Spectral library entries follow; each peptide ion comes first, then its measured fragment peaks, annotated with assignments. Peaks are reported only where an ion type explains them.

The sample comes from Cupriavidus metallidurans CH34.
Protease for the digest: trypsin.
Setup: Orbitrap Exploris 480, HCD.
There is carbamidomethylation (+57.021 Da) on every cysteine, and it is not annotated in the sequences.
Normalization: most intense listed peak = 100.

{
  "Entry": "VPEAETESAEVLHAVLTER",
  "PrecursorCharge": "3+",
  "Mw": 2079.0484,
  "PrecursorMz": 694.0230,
  "peak_mz": [169.133, 175.118, 197.128, 199.108, 201.086, 227.102, 298.140, 326.171, 405.208, 413.231, 427.181, 518.294, 617.364, 661.004, 662.864, 688.399, 727.383, 777.908, 825.458, 842.428, 877.953, 933.465, 938.538, 942.478, 1037.615, 1043.449, 1166.643, 1237.678, 1324.722, 1453.768],
  "rel_int": [29, 28, 29, 59, 26, 87, 35, 13, 13, 41, 27, 28, 48, 27, 16, 99, 18, 33, 100, 15, 39, 11, 65, 22, 25, 18, 29, 20, 30, 13],
  "label": ["a2", "y1", "b2", "internal-PE-CO", "internal-EA", "internal-PE", "internal-PEA", "b3", "y3", "y7^2", "internal-PEAE", "y4", "y5", "y18^3", "y12^2", "y6", "y13^2", "y14^2", "y7", "y15^2", "y16^2", "y17-H2O^2", "y8", "y17^2", "y9", "b10", "y10", "y11", "y12", "y13"]
}
Reliability: confident, 99%

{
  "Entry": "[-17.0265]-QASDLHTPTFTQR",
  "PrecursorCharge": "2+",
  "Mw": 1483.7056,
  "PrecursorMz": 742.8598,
  "peak_mz": [175.119, 203.066, 211.118, 239.113, 251.150, 270.108, 286.149, 367.125, 385.135, 404.226, 470.223, 485.248, 494.254, 498.218, 541.788, 551.292, 607.283, 635.277, 652.342, 708.334, 718.315, 732.372, 733.854, 736.325, 749.393, 832.431, 850.441, 969.481, 987.499],
  "rel_int": [11, 3, 3, 12, 8, 3, 3, 7, 22, 4, 3, 23, 5, 3, 6, 4, 18, 25, 4, 8, 3, 5, 27, 15, 100, 6, 52, 5, 22],
  "label": ["y1", "internal-SD", "internal-HT-CO", "internal-HT", "internal-LH", "b3", "y2-NH3", "b4-H2O", "b4", "y3", "a5", "y8-H2O^2", "y8^2", "b5", "y9-H2O^2", "y4", "a6", "b6", "y5", "a7", "b7-H2O", "y6-NH3", "precursor-H2O^2", "b7", "y6", "y7-H2O", "y7", "y8-H2O", "y8"]
}
Reliability: confident, 99%

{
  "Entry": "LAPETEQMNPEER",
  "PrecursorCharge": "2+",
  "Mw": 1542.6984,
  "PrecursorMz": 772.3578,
  "peak_mz": [157.134, 175.118, 185.129, 199.107, 227.103, 231.098, 304.160, 310.140, 328.150, 530.256, 585.254, 644.301, 671.295, 680.294, 775.339, 886.369, 903.397, 1014.421, 1032.435, 1133.488, 1262.523, 1359.580],
  "rel_int": [25, 39, 12, 66, 69, 15, 23, 14, 30, 58, 11, 40, 26, 50, 40, 14, 55, 9, 41, 100, 45, 29],
  "label": ["a2", "y1", "b2", "internal-PE-CO", "internal-PE", "internal-ET", "y2", "internal-PET-H2O", "internal-PET", "y4", "internal-PETEQ", "y5", "y11-H2O^2", "y11^2", "y6", "y7-NH3", "y7", "y8-H2O", "y8", "y9", "y10", "y11"]
}
Reliability: confident, 99%